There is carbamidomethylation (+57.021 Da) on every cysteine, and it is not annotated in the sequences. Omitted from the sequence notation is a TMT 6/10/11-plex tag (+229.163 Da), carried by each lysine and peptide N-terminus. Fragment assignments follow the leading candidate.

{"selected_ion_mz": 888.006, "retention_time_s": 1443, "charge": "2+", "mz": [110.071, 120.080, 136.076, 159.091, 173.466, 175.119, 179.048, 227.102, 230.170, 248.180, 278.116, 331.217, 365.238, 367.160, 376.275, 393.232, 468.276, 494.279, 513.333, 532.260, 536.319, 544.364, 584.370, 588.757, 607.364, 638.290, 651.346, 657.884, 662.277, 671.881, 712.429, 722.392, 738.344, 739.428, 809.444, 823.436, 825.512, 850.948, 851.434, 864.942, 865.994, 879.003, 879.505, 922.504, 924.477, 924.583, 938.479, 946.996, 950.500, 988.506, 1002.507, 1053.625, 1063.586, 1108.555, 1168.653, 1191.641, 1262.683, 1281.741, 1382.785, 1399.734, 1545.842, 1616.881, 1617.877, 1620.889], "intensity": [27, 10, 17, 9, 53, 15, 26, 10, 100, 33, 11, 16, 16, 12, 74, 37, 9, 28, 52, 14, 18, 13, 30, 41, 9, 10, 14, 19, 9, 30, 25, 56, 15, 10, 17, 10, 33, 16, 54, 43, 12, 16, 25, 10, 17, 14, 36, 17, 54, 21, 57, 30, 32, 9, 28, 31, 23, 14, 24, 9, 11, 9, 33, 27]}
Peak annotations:
mz,ion
376.275,y1
513.333,y2
584.370,y3
712.429,y4
825.512,y5
924.583,y6
1053.625,y7
1168.653,y8
1281.741,y9
1382.785,y10
393.232,b1
494.279,b2
607.364,b3
722.392,b4
851.434,b5
950.500,b6
1063.586,b7
1191.641,b8
1262.683,b9
1399.734,b10
365.238,a1
823.436,a5
922.504,a6
879.003,parent-H2O 2+
110.071,imm. H
136.076,imm. Y
230.170,whole tag
879.505,parent-H2O 2+ M+1
Sequence: YTIDEVIQAHK (0.99)
Chemical formula: C75[13C]8H133N17[15N]2O23 | Protein's organism: Chaetomium thermophilum

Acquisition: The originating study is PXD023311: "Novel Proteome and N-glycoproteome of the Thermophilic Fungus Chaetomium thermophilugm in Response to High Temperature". Species sampled: Thermochaetoides thermophila. Sample details: strain: CGMCC 3.17990; material: mycelium; medium: CCM medium; time: 3 days growth; temperature: 30, 50 and 55 °C mixed in one TMT set; fraction: 5. Digest: trypsin. Instrument: Q Exactive Plus (fragmentation by HCD).